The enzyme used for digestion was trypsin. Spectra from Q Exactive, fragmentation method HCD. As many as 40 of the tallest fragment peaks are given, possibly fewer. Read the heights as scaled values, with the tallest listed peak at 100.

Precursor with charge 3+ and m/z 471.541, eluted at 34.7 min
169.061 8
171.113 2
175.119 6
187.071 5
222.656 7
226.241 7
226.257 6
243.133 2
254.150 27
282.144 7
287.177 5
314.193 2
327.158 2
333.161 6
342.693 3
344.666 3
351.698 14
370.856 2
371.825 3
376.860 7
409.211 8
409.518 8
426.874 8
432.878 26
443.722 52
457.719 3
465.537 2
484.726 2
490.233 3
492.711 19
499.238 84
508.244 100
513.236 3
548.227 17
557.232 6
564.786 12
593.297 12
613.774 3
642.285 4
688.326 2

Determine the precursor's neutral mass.
First m/z − 1.00728, then × 3: 1411.601 Da.

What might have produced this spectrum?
{"EGIES(ph)DEEIRR": 0.99}

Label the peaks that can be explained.
169.061 = b2-H2O, 171.113 = int GI, 175.119 = y1, 187.071 = b2, 222.656 = y3²⁺, 243.133 = int IE, 282.144 = b3-H2O, 287.177 = y4²⁺, 314.193 = y2-NH3, 342.693 = y5-H2O²⁺, 351.698 = y5²⁺, 371.825 = y8³⁺, 409.211 = y6²⁺, 409.518 = y9³⁺, 443.722 = y7-H3PO4²⁺, 465.537 = precursor-H2O³⁺, 492.711 = y7²⁺, 508.244 = y8-H3PO4²⁺, 548.227 = y8-H2O²⁺, 557.232 = y8²⁺, 564.786 = y9-H3PO4²⁺, 593.297 = y10-H3PO4²⁺, 613.774 = y9²⁺, 642.285 = y10²⁺